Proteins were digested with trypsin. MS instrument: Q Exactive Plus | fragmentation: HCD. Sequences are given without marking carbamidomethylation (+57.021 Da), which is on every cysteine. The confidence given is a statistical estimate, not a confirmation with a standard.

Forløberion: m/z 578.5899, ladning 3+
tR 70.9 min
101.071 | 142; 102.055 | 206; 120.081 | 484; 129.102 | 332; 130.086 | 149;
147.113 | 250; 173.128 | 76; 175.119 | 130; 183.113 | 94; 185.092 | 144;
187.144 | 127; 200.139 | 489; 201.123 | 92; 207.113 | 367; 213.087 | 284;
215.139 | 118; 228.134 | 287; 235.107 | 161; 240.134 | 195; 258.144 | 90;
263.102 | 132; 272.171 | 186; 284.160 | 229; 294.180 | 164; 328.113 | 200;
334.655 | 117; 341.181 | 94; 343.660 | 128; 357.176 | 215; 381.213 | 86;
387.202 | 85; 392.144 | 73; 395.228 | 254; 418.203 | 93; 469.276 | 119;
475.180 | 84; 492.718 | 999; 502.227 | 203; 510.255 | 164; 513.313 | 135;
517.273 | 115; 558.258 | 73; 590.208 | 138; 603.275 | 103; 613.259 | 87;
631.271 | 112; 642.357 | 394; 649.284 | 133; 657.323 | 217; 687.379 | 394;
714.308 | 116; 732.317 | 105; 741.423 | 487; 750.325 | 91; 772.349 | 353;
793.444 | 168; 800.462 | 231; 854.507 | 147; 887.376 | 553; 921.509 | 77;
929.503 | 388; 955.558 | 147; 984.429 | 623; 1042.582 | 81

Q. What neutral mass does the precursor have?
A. Applying (m/z − 1.00728) × 3 yields 1732.748 Da.

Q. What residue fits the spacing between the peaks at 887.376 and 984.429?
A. Gap 97.053: proline (P), residue mass 97.053.

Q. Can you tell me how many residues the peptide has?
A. Residue count: 14.

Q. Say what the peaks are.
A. 102.055 [a1]; 120.081 [Imm-F]; 129.102 [y1-H2O]; 130.086 [y1-NH3]; 147.113 [y1]; 185.092 [int. PD-CO]; 213.087 [int. PD]; 235.107 [int. FD-CO]; 240.134 [b2-H2O]; 258.144 [b2]; 263.102 [int. FD]; 294.180 [y2]; 328.113 [int. PDD]; 387.202 [b3-H2O]; 392.144 [int. FDE]; 395.228 [y3]; 475.180 [int. PDDF]; 492.718 [y8^2]; 502.227 [b4-H2O]; 510.255 [y4]; 590.208 [int. PDDFD]; 631.271 [b5-H2O]; 649.284 [b5]; 657.323 [y5]; 732.317 [b6-H2O]; 750.325 [b6]; 772.349 [y6]; 887.376 [y7]; 984.429 [y8]

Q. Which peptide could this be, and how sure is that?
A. EKFDETPDDFDTFK [99%]
Probable second peptide in the scan: NIEIGIVGADR, 2+, precursor 578.82. Ions: 175.119 [y1]; 228.134 [b2]; 357.176 [b3]; 418.203 [y4]; 517.273 [y5]; 687.379 [y7]; 800.462 [y8]; 929.503 [y9]; 1042.582 [y10]